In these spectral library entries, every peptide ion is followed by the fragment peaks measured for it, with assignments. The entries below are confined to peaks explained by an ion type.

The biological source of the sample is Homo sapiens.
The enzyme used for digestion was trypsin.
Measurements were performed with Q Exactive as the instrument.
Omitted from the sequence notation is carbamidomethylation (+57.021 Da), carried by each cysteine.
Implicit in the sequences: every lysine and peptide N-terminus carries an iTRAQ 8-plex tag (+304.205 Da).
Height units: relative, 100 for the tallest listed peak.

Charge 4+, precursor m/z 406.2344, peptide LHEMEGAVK
	'102.055' '9' immonium E
	'104.053' '10' immonium M
	'110.072' '64' immonium H
	'278.180' '57' b2²⁺
	'305.209' '13' cleaved tag
	'318.112' '13' int MEG
	'342.701' '100' b3²⁺
	'390.298' '10' a1
	'408.222' '19' b4²⁺
	'418.293' '75' b1
	'451.315' '76' y1
	'472.743' '19' b5²⁺
	'492.248' '7' b6-H2O²⁺
	'501.253' '58' b6²⁺
	'527.357' '14' a2
	'550.381' '5' y2
	'555.353' '23' b2
	'684.396' '22' b3
How sure: very high, 99%

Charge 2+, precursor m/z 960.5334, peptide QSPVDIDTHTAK
	'110.072' '44' immonium H
	'305.209' '61' cleaved tag
	'405.274' '9' a1
	'433.267' '100' b1
	'451.315' '84' y1
	'492.303' '23' a2
	'502.287' '10' b2-H2O
	'520.301' '49' b2
	'522.356' '32' y2
	'623.401' '19' y3
	'688.426' '9' a4
	'690.857' '10' b10-H2O²⁺
	'716.416' '10' b4
	'760.453' '26' y4
	'831.443' '47' b5
	'861.503' '31' y5
	'1059.547' '28' b7
	'1400.760' '10' y10
How sure: very high, 99%